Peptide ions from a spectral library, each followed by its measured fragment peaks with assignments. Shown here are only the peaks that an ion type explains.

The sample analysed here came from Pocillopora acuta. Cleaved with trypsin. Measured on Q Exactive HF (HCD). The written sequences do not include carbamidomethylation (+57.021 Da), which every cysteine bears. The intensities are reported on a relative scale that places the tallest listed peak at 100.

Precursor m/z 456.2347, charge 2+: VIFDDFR
1) 72.081 | 39.8 = Imm-V
2) 86.097 | 100.0 = Imm-L/I
3) 88.040 | 2.6 = Imm-D
4) 112.087 | 2.2 = Imm-R-NH3
5) 120.081 | 32.3 = Imm-F
6) 158.092 | 3.0 = y1-NH3+
7) 175.119 | 13.4 = y1+
8) 185.165 | 46.0 = a2+
9) 213.160 | 8.6 = b2+
10) 235.107 | 2.2 = internal FD-CO
11) 263.103 | 1.6 = internal FD
12) 305.160 | 2.3 = y2-NH3+
13) 322.187 | 34.0 = y2+
14) 378.128 | 2.4 = internal FDD
15) 437.214 | 7.9 = y3+
16) 552.242 | 5.7 = y4+
17) 682.281 | 1.9 = y5-NH3+
18) 699.310 | 35.9 = y5+
19) 812.395 | 4.6 = y6+
Confidence: near certain, 99%

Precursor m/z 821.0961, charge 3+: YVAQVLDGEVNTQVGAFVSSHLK
1) 228.134 | 16.0 = internal VGA
2) 235.144 | 65.3 = a2+
3) 263.139 | 43.6 = b2+
4) 299.171 | 23.9 = internal VAQ
5) 334.178 | 14.0 = b3+
6) 462.233 | 17.0 = b4+
7) 561.302 | 13.3 = b5+
8) 571.326 | 23.5 = y5+
9) 670.395 | 16.9 = y6+
10) 799.416 | 17.3 = y15-H2O++
11) 817.466 | 27.8 = y7+
12) 888.495 | 19.4 = y8+
13) 945.517 | 100.0 = y9+
14) 975.487 | 20.5 = b9+
15) 1000.513 | 13.6 = y19++
16) 1044.586 | 50.3 = y10+
17) 1056.545 | 15.2 = b10-H2O+
18) 1064.537 | 24.9 = y20++
19) 1155.610 | 17.1 = y11-NH3+
20) 1172.638 | 18.1 = y11+
21) 1273.692 | 16.6 = y12+
22) 1387.732 | 24.9 = y13+
Confidence: near certain, 99%

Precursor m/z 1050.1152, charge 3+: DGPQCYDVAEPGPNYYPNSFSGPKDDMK
1) 226.118 | 17.3 = internal PQ
2) 269.125 | 8.3 = internal GPN
3) 278.153 | 17.1 = y2+
4) 366.177 | 12.5 = internal PGPN
5) 398.166 | 10.7 = b4+
6) 558.196 | 10.3 = b5+
7) 661.807 | 19.3 = y12++
8) 692.305 | 19.9 = internal PGPNYY
9) 721.261 | 9.7 = b6+
10) 733.365 | 8.2 = y6+
11) 790.379 | 14.7 = y7+
12) 860.380 | 16.7 = y8-NH3+
13) 877.409 | 20.7 = y8+
14) 930.426 | 16.7 = y16++
15) 935.355 | 9.5 = b8+
16) 998.453 | 10.0 = y18-H2O++
17) 998.944 | 16.6 = y18-NH3++
18) 1006.391 | 8.7 = b9+
19) 1007.454 | 100.0 = y18++
20) 1024.479 | 9.2 = y9+
21) 1062.976 | 9.2 = y19-H2O++
22) 1111.506 | 10.4 = y10+
23) 1135.435 | 12.6 = b10+
24) 1305.583 | 8.1 = y12-NH3+
25) 1322.606 | 88.4 = y12+
26) 1485.672 | 22.0 = y13+
27) 2013.906 | 18.1 = y18+
Confidence: near certain, 99%